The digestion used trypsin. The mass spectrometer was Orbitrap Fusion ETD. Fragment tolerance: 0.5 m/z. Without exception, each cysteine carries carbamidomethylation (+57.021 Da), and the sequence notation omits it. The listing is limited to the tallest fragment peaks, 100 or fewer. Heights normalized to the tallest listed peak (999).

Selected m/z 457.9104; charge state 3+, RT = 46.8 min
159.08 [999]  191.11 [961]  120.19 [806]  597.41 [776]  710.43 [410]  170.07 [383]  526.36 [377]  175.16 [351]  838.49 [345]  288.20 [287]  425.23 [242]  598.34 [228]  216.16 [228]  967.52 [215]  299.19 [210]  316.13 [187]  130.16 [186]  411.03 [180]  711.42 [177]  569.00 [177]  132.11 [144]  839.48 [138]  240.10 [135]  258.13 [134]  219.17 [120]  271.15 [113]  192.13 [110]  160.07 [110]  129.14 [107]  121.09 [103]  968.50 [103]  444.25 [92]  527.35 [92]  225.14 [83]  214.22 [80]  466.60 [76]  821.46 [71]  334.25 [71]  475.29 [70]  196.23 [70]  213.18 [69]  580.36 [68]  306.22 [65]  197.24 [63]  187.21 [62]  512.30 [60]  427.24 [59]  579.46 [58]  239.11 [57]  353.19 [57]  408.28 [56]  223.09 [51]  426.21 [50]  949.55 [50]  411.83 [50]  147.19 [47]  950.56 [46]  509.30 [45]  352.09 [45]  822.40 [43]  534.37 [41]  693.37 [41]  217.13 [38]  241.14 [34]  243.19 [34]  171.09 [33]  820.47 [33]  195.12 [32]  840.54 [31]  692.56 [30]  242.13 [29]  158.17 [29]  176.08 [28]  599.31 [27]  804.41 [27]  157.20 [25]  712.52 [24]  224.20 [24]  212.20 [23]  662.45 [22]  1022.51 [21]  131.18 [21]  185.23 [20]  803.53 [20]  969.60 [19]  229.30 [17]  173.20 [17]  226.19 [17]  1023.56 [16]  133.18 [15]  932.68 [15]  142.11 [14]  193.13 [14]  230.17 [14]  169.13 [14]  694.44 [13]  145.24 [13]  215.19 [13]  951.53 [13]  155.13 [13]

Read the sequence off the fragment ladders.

In neutral form, the 3+ precursor at m/z 457.9104 has a mass of 1370.709 Da.

y ladder, read from the C-terminal end, beginning with water plus a proton (19.018):
y1 175.16: +156.14 = R
y2 288.20: +113.04 = L/I
y3 425.23: +137.03 = H
y4 526.36: +101.13 = T
y5 597.41: +71.05 = A
y6 710.43: +113.02 = L/I
y7 838.49: +128.06 = K/Q
y8 967.52: +129.03 = E
How far from the last y ion to MH+? 404.20 = unidentified residues

These singly charged ions give only part of the sequence: {404.20}E(K/Q)LATHLR. Leu and Ile weigh the same, so both are written L.

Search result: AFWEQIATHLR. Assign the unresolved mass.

404.20 = AFW (calculated 404.185)
The whole peptide comes to 1370.710 Da, against 1370.709 measured.

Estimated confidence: 99%
Marked peaks: [(120.19, "immonium F"), (159.08, "immonium W"), (175.16, "y1"), (191.11, "a2"), (213.18, "y3^2"), (219.17, "b2"), (271.15, "y2-NH3"), (288.20, "y2"), (299.19, "y5^2"), (408.28, "y3-NH3"), (425.23, "y3"), (426.21, "y3 M+1"), (509.30, "y4-NH3"), (526.36, "y4"), (527.35, "y4 M+1"), (580.36, "y5-NH3"), (597.41, "y5"), (598.34, "y5 M+1"), (710.43, "y6"), (711.42, "y6 M+1"), (820.47, "y7-H2O"), (838.49, "y7"), (839.48, "y7 M+1"), (949.55, "y8-H2O"), (967.52, "y8"), (968.50, "y8 M+1")]